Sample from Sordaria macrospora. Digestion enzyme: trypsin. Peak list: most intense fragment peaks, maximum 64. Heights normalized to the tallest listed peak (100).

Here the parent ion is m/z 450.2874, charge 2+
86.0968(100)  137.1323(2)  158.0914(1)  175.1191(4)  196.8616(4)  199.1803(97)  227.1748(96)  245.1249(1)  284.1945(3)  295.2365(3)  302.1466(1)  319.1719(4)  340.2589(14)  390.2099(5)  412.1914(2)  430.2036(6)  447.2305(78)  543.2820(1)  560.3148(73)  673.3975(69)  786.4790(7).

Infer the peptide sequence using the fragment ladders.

The precursor sits at m/z 450.2874 with charge 2+, so the neutral mass is 898.560 Da.

Reading from the C-terminal end, the y series starts at water plus a proton (19.018):
y1 175.1191: +156.1013 = R
y3 319.1719: +144.0528 = a gap (could be G + S, in either order)
y4 390.2099: +71.0380 = A
y5 447.2305: +57.0206 = G
y6 560.3148: +113.0843 = L/I
y7 673.3975: +113.0827 = L/I
y8 786.4790: +113.0815 = L/I
From the last y ion to the intact peptide (MH+): 113.09 = L/I

We read the b series from the N-terminus, starting from a proton (1.007):
b2 227.1748: +226.1675 = possibly L/I + L/I
b3 340.2589: +113.0841 = L/I

So far the sequence reads LLLLGA<144.0528>R, with masses in place of the unread parts. Read L as L or I.

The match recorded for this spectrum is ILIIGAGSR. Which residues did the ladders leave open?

144.0528 = GS (calculated 144.053)
Peptide mass: 898.560 Da (calculated).

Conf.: firm, 99%
Matched peaks: 175.12: y1; 319.17: y3; 390.21: y4; 447.23: y5; 560.31: y6; 673.40: y7; 786.48: y8; 227.17: b2; 340.26: b3; 158.09: y1-NH3; 245.12: y2-NH3; 302.15: y3-NH3; 430.20: y5-NH3; 543.28: y6-NH3; 199.18: a2; 284.19: int(IIG); 86.10: imm L/I